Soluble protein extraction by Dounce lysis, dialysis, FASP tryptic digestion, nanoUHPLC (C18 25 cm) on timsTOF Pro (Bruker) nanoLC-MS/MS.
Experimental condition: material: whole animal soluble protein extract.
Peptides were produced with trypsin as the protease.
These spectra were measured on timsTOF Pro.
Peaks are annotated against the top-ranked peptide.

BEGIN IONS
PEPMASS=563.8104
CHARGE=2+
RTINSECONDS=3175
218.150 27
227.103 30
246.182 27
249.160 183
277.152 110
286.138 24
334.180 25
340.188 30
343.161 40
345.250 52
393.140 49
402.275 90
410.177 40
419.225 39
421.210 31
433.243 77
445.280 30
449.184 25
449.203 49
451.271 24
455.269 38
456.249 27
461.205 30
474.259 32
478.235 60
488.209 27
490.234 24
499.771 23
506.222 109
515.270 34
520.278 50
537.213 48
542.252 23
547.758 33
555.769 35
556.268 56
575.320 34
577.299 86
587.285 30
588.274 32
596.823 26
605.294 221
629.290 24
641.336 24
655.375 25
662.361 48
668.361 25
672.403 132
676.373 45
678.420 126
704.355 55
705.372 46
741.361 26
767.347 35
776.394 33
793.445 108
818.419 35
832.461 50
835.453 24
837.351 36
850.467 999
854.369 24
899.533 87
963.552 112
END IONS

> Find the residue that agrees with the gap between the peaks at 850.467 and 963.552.
The gap is 113.085, which matches leucine or isoleucine (L/I), residue mass 113.084.

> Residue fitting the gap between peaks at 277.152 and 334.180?
They sit 57.028 apart, and that matches glycine (G) (residue mass 57.021).

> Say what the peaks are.
y2 +VK	246.182
y3 +V	345.250
y4 +G	402.275
y6 +IY	678.420
y7 +D	793.445
y8 +G	850.467
y9 +I	963.552
b2 +YI	277.152
b3 +G	334.180
b4 +D	449.203
y8-H2O	832.461
a2	249.160
a4	421.210
internal IGD	286.138
internal IYGV	433.243

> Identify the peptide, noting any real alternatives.
YIGDIYGVVK
Match confidence: very high, 99%
Other contenders: none found